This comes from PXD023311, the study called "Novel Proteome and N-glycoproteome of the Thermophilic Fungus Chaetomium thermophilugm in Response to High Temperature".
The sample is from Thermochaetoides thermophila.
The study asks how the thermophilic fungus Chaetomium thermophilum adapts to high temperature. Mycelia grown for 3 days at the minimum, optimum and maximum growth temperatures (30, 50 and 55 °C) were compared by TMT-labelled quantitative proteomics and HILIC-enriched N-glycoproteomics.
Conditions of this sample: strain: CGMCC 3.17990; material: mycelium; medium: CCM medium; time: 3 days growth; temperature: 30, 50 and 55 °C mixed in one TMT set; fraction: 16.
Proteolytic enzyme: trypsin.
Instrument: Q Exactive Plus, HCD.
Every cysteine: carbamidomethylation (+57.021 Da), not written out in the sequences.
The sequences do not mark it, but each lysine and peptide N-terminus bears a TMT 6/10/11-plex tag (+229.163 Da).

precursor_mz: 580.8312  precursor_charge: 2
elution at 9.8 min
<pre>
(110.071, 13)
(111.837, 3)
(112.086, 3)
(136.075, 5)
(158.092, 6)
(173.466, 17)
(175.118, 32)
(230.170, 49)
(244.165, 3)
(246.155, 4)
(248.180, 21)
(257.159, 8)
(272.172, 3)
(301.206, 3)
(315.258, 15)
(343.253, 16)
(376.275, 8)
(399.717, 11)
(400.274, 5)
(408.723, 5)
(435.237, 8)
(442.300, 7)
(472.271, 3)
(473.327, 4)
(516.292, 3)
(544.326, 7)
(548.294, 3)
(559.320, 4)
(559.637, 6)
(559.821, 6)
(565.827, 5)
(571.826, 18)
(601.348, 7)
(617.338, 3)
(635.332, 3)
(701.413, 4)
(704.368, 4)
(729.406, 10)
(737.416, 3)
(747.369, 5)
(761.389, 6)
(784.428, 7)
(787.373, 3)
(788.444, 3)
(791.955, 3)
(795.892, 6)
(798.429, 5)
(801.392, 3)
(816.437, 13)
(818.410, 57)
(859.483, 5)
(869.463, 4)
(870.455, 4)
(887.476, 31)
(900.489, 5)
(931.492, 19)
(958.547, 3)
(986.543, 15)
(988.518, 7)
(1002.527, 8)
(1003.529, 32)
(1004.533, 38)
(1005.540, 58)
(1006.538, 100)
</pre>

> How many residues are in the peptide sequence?
A total of 10 residues.

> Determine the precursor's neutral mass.
It is 1159.648 Da, since (m/z − 1.00728) × 2 gives that value.

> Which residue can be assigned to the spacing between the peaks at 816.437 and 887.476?
They sit 71.039 apart, and that matches alanine (A) (residue mass 71.037).

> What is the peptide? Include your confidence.
#1 IGGSGQSAVR, probability 99%

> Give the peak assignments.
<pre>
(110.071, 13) unassigned
(111.837, 3) unassigned
(112.086, 3) immonium R-NH3
(136.075, 5) unassigned
(158.092, 6) y1-NH3
(173.466, 17) unassigned
(175.118, 32) y1
(230.170, 49) cleaved tag
(244.165, 3) unassigned
(246.155, 4) unassigned
(248.180, 21) unassigned
(257.159, 8) y2-NH3
(272.172, 3) unassigned
(301.206, 3) unassigned
(315.258, 15) a1
(343.253, 16) b1
(376.275, 8) unassigned
(399.717, 11) unassigned
(400.274, 5) b2
(408.723, 5) unassigned
(435.237, 8) unassigned
(442.300, 7) unassigned
(472.271, 3) unassigned
(473.327, 4) unassigned
(516.292, 3) unassigned
(544.326, 7) b4
(548.294, 3) unassigned
(559.320, 4) unassigned
(559.637, 6) unassigned
(559.821, 6) unassigned
(565.827, 5) unassigned
(571.826, 18) precursor-H2O++
(601.348, 7) b5
(617.338, 3) y6
(635.332, 3) unassigned
(701.413, 4) a6
(704.368, 4) y7
(729.406, 10) b6
(737.416, 3) unassigned
(747.369, 5) unassigned
(761.389, 6) y8
(784.428, 7) unassigned
(787.373, 3) unassigned
(788.444, 3) a7
(791.955, 3) unassigned
(795.892, 6) unassigned
(798.429, 5) b7-H2O
(801.392, 3) unassigned
(816.437, 13) b7
(818.410, 57) y9
(859.483, 5) a8
(869.463, 4) b8-H2O
(870.455, 4) b8-NH3
(887.476, 31) b8
(900.489, 5) unassigned
(931.492, 19) unassigned
(958.547, 3) a9
(986.543, 15) b9
(988.518, 7) unassigned
(1002.527, 8) unassigned
(1003.529, 32) unassigned
(1004.533, 38) unassigned
(1005.540, 58) unassigned
(1006.538, 100) unassigned
</pre>

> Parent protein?
4-aminobutyrate aminotransferase (CTHT_0025770, G0S677, Chaetomium thermophilum), residues 471 to 480.

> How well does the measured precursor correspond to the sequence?
The calculated m/z equals 580.8329; accordingly, the error equals -2.9 ppm.

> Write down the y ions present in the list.
y1, y6, y7, y8 and y9.